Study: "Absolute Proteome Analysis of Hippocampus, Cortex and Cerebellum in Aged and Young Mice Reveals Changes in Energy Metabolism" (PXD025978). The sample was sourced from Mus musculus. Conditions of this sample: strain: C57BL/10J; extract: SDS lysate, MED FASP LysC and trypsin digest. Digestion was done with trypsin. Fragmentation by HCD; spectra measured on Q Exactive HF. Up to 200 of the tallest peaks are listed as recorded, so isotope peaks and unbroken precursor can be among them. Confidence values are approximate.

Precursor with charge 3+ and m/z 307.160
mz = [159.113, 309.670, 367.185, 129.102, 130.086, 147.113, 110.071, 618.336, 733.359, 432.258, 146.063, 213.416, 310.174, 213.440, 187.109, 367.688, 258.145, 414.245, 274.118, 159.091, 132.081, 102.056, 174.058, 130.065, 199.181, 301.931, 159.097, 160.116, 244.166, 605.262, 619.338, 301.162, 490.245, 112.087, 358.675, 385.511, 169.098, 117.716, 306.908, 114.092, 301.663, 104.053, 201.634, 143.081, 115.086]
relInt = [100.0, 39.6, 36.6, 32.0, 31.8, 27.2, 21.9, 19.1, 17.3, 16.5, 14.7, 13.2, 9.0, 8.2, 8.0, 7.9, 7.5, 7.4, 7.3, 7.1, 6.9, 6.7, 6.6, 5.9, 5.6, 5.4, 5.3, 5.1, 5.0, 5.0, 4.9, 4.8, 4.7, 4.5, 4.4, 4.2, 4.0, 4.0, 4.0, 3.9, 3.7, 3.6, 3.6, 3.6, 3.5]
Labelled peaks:
| m/z | ion |
|---|---|
| 147.11 | y1 +K |
| 432.26 | y3 +RE |
| 618.34 | y4 +W |
| 309.67 | y4²⁺ |
| 733.36 | y5 +D |
| 367.19 | y5²⁺ |
| 187.11 | b2 +SV |
| 129.10 | y1-H2O |
| 130.09 | y1-NH3 |
| 258.15 | y2-H2O |
| 130.07 | y2-NH3²⁺ |
| 414.25 | y3-H2O |
| 301.16 | y4-NH3²⁺ |
| 358.68 | y5-NH3²⁺ |
| 169.10 | b2-H2O |
| 159.11 | a2 |
| 102.06 | imm. E |
| 112.09 | imm. R-NH3 |
| 159.09 | imm. W |
| 160.12 | a2 iso1 |
| 301.66 | y4-NH3²⁺ iso1 |
| 310.17 | y4²⁺ iso1 |
| 367.69 | y5²⁺ iso1 |
| 619.34 | y4 iso1 |
Top hit: SVDWREK
Assignment confidence: 98%
Mods: none | Explained intensity: 75% | Backbone bonds with an ion: 4 of 6 | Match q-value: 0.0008 | Protein's organism: Mus musculus | Neutral mass: 918.458 Da | Order not fixed by the main ion series: S1-V2, R5-E6